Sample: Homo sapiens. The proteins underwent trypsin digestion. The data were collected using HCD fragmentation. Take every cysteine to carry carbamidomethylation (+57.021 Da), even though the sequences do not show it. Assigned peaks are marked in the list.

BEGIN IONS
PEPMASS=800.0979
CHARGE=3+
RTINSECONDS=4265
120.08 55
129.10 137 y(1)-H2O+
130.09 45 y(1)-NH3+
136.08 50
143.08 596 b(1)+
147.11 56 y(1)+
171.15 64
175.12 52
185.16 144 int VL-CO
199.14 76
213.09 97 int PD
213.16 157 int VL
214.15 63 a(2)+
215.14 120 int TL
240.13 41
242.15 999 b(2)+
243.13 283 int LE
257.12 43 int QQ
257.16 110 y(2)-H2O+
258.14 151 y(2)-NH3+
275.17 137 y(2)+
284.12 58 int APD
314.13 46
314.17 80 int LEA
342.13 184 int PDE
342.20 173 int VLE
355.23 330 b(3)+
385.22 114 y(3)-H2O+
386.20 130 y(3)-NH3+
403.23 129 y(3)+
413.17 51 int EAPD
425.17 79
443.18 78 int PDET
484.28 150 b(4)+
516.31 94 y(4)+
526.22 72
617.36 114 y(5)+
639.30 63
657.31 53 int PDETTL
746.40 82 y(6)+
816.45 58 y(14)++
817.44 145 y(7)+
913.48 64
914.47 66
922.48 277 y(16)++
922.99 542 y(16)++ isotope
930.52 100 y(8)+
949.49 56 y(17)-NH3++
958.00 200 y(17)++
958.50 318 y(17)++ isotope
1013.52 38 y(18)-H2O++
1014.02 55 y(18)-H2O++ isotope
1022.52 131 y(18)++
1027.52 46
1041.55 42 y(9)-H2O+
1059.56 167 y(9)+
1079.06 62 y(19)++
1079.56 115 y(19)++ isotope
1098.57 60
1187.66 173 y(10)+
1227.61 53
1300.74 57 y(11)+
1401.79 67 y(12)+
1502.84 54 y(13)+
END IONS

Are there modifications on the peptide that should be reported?
Modified: yes (carbamylation on the N-terminus).

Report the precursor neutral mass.
2397.272 Da, the result of (m/z minus 1.00728) times 3.

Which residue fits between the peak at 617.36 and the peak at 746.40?
A residue mass of 129.04, that of glutamate (E), matches the observed gap of 129.04.

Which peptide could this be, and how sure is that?
(+43.01)-VVLEAPDETTLKELAETLQQK
ID confidence: very high, 99%